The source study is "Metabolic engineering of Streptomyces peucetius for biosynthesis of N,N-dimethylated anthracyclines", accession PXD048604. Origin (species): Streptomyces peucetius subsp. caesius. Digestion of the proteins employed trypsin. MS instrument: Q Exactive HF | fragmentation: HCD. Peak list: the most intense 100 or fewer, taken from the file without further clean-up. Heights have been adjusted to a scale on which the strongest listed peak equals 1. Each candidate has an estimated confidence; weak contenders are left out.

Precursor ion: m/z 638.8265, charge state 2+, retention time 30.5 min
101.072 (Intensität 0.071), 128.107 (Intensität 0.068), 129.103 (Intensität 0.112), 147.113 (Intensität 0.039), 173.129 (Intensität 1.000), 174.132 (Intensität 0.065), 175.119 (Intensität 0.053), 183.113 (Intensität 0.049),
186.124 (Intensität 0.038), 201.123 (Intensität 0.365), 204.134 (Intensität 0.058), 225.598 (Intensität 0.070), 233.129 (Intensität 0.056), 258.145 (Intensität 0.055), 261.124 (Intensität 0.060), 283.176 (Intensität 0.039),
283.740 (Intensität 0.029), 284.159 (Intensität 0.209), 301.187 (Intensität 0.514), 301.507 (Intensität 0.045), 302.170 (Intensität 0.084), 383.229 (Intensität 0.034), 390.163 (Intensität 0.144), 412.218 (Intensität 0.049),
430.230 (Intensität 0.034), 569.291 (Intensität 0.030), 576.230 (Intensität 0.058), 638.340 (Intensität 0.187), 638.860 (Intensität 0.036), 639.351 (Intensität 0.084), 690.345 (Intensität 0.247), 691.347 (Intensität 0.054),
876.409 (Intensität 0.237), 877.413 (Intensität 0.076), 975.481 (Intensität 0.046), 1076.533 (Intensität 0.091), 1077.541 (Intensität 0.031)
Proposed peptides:
* TVTVGEPYEPGK (secure)
Modifications: none
Theoretical neutral mass: 1275.6347 Da
Bond coverage: 8 of 11
Order not fixed by the main ion series: T1-V2, G5-E6, P7-Y8
Assigned peaks: y_1-H2O 129.103 | y_1 147.113 | a_2 173.129 | a_2 isotope 174.132 | b_2-H2O 183.113 | y_2-H2O 186.124 | b_2 201.123 | y_2 204.134 | int PY-CO 233.129 | int TVG 258.145 | int PY 261.124 | y_3-H2O 283.176 | b_3-H2O 284.159 | y_3 301.187 | b_3 302.170 | b_4-H2O 383.229 | int EPY 390.163 | y_4-H2O 412.218 | y_4 430.230 | b_6-H2O 569.291 | y_6 690.345 | y_6 isotope 691.347 | y_8 876.409 | y_8 isotope 877.413 | y_9 975.481 | y_10 1076.533 | y_10 isotope 1077.541